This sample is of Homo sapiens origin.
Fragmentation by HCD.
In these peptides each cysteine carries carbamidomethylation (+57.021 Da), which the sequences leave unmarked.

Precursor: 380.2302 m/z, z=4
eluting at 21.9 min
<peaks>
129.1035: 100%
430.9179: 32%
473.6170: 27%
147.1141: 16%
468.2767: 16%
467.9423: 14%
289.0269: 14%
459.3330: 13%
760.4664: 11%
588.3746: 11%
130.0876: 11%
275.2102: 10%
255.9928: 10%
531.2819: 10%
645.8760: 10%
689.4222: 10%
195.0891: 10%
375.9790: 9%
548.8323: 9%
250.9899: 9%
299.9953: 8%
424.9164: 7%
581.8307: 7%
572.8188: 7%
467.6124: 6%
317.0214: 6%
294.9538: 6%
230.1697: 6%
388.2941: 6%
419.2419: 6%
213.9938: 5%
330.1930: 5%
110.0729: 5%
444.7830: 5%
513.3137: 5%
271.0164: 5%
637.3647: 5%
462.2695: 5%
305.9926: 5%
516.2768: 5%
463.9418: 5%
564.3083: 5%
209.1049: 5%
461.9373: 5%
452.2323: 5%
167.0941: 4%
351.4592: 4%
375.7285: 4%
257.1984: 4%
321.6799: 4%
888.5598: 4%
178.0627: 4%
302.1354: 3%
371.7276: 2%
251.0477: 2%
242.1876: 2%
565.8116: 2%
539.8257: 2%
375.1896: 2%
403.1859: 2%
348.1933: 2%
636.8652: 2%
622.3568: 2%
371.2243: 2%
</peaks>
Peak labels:
| m/z | ion |
|---|---|
| 110.0729 | imm H |
| 129.1035 | y1-H2O |
| 130.0876 | y1-NH3 |
| 147.1141 | y1 |
| 167.0941 | int. GH-CO |
| 195.0891 | int. GH |
| 209.1049 | int. HA |
| 230.1697 | y4^2 |
| 242.1876 | int. LK |
| 257.1984 | a3 |
| 275.2102 | y2 |
| 302.1354 | int. ATE |
| 371.7276 | y7-H2O^2 |
| 375.7285 | precursor-H2O^4 |
| 375.9790 | precursor-NH3^4 |
| 388.2941 | y3 |
| 403.1859 | int. GHAH |
| 430.9179 | y12^3 |
| 444.7830 | y8^2 |
| 459.3330 | y4 |
| 473.6170 | y13^3 |
| 513.3137 | y9^2 |
| 539.8257 | y10-H2O^2 |
| 548.8323 | y10^2 |
| 565.8116 | b11^2 |
| 588.3746 | y5 |
| 622.3568 | b12^2 |
| 636.8652 | y12-H2O^2 |
| 637.3647 | y12-NH3^2 |
| 645.8760 | y12^2 |
| 689.4222 | y6 |
| 760.4664 | y7 |
| 888.5598 | y8 |
First choice: VKGHAHKATEALKK, very strong
Modifications: none | Chemical formula: C67H116N22O18 | Calculated monoisotopic mass: 1516.8838 Da | Intensity explained: 64% | Cleavages seen: 12 of 13 | Organism: Homo sapiens | Residues whose order the peaks leave open: G3-H4